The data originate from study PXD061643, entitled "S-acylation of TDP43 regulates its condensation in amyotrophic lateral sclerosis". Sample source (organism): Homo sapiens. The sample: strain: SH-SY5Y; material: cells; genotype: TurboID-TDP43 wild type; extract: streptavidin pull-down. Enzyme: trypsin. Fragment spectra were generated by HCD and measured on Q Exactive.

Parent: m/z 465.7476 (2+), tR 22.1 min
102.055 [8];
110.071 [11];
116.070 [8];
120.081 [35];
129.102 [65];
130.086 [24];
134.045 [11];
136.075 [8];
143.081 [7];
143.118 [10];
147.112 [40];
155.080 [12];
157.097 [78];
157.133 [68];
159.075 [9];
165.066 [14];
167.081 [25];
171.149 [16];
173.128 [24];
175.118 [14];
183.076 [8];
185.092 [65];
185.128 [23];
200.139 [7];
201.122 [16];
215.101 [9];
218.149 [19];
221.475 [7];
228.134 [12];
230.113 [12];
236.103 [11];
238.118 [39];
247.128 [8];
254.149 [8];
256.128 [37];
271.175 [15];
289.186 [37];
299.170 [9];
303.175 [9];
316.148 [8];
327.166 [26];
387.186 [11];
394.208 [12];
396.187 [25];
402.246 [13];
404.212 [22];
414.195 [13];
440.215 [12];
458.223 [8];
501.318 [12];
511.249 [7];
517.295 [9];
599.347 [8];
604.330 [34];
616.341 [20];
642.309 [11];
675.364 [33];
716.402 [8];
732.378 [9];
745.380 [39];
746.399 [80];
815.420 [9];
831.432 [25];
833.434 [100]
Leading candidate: PSAASIDAAK
Match probability: 90%
Mods: none; Molecular formula: C39H67N11O15; Calculated mass: 929.4818 Da; Explained intensity: 64%; Measured neutral mass: 929.481 Da
Ions assigned:
102.055 [8] = ?;
110.071 [11] = ?;
116.070 [8] = ?;
120.081 [35] = ?;
129.102 [65] = y1-H2O;
130.086 [24] = y1-NH3;
134.045 [11] = ?;
136.075 [8] = ?;
143.081 [7] = internal AA;
143.118 [10] = ?;
147.112 [40] = y1;
155.080 [12] = ?;
157.097 [78] = a2;
157.133 [68] = ?;
159.075 [9] = internal SA;
165.066 [14] = ?;
167.081 [25] = b2-H2O;
171.149 [16] = ?;
173.128 [24] = ?;
175.118 [14] = ?;
183.076 [8] = ?;
185.092 [65] = b2;
185.128 [23] = ?;
200.139 [7] = y2-H2O;
201.122 [16] = y2-NH3;
215.101 [9] = ?;
218.149 [19] = y2;
221.475 [7] = ?;
228.134 [12] = a3;
230.113 [12] = internal SAA;
236.103 [11] = ?;
238.118 [39] = b3-H2O;
247.128 [8] = ?;
254.149 [8] = ?;
256.128 [37] = b3;
271.175 [15] = y3-H2O;
289.186 [37] = y3;
299.170 [9] = a4;
303.175 [9] = ?;
316.148 [8] = internal SID;
327.166 [26] = b4;
387.186 [11] = y4-NH3;
394.208 [12] = ?;
396.187 [25] = b5-H2O;
402.246 [13] = ?;
404.212 [22] = y4;
414.195 [13] = b5;
440.215 [12] = ?;
458.223 [8] = ?;
501.318 [12] = ?;
511.249 [7] = ?;
517.295 [9] = y5;
599.347 [8] = ?;
604.330 [34] = y6;
616.341 [20] = ?;
642.309 [11] = b7;
675.364 [33] = y7;
716.402 [8] = ?;
732.378 [9] = ?;
745.380 [39] = ?;
746.399 [80] = y8;
815.420 [9] = y9-H2O;
831.432 [25] = ?;
833.434 [100] = y9